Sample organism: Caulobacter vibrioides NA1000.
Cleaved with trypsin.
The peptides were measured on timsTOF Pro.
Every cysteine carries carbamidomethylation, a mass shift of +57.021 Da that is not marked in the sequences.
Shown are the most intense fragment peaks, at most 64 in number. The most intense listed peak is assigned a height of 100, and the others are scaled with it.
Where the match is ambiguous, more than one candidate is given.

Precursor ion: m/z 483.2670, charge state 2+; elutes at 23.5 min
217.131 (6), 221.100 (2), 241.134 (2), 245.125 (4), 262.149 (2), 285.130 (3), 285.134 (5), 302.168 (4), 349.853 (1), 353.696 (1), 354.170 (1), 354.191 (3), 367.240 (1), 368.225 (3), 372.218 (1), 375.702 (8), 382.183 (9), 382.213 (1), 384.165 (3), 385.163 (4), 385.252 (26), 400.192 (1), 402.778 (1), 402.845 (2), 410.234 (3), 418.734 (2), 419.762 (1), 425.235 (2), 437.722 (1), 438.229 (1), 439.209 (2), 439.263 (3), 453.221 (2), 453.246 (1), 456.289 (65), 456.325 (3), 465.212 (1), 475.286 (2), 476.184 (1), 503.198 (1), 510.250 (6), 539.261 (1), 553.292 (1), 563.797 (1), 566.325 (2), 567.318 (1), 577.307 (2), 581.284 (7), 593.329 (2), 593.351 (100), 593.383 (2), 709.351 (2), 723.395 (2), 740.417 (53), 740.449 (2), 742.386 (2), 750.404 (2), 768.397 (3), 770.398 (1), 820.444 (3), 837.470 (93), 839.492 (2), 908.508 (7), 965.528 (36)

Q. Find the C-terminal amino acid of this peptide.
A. R, that is, arginine.

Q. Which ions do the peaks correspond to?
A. y3 +PLR = 385.252 | y4 +A = 456.289 | y5 +H = 593.351 | y6 +F = 740.417 | y7 +P = 837.470 | y8 +A = 908.508 | b5 = 510.250 | b6 +A = 581.284 | y3-NH3 = 368.225 | y4-NH3 = 439.263 | y6-NH3 = 723.395 | y7-NH3 = 820.444 | parent = 965.528 | int(FH) = 285.134 | int(PFH) = 382.183 | int(APFH) = 453.221

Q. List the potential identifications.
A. GAPFHAPLR
Confidence: very strong, 99%

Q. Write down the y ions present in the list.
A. y3, y4, y5, y6, y7 and y8.

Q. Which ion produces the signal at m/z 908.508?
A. What appears at m/z 908.508 is y8, namely the last 8 residues (APFHAPLR), charge 1+.

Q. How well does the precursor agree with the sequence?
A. That is an error of -5.0 ppm, since the calculated m/z is 483.2694.

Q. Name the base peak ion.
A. The peak at m/z 593.351 is the ion y5, which here means the last 5 residues (HAPLR), charge 1+.